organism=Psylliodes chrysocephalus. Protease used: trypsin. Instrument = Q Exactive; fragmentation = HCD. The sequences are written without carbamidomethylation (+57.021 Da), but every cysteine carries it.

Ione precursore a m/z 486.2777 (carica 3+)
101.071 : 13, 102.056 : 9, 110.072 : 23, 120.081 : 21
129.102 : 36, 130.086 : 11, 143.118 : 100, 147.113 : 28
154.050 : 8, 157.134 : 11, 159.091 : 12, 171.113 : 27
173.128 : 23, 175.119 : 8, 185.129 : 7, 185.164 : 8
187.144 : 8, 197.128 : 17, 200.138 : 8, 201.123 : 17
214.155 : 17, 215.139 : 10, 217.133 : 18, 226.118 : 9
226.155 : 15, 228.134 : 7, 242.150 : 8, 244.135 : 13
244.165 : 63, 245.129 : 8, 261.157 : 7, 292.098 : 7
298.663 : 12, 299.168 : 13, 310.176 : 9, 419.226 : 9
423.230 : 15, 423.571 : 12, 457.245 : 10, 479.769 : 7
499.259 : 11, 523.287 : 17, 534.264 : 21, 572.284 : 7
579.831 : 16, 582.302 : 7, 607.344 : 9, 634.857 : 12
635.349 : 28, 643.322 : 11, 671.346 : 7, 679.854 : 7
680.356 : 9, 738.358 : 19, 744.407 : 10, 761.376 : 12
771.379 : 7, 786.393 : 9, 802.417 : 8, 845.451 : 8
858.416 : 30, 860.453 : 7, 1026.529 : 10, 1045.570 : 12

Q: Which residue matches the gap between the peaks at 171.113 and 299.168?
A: Observed difference: 128.055. Matching residue: glutamine (Q). Residue mass: 128.059.

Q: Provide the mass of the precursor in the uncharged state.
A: 1455.811 Da, from (m/z − 1.00728) × 3.

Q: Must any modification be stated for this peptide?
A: Nope.

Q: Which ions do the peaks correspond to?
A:
| m/z | ion |
|---|---|
| 143.12 | a2 |
| 244.17 | y2 |
| 129.10 | y1-H2O |
| 635.35 | y11-NH3++ |
| 147.11 | y1 |
| 171.11 | b2 |
| 110.07 | imm H |
| 173.13 | internal LS-CO |
| 523.29 | y9++ |
| 197.13 | internal LT-H2O |
| 214.16 | internal QL-CO |
| 201.12 | internal LS |
| 579.83 | y10++ |
| 423.23 | y7++ |
| 226.16 | y2-H2O |
| 101.07 | imm Q |
| 299.17 | b3 |
| 1045.57 | y9 |
| 634.86 | y11-H2O++ |
| 130.09 | y1-NH3 |
| 744.41 | y6 |
| 215.14 | internal LT |
| 607.34 | y5 |
| 242.15 | internal QL |
| 187.14 | internal LT-CO |
| 845.45 | y7 |
| 200.14 | internal VQ-CO |
| 228.13 | internal VQ |
| 479.77 | y8++ |

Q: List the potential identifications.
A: AVQLSLTHSYLPK
Probability correct: 99%

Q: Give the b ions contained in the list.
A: b2 and b3.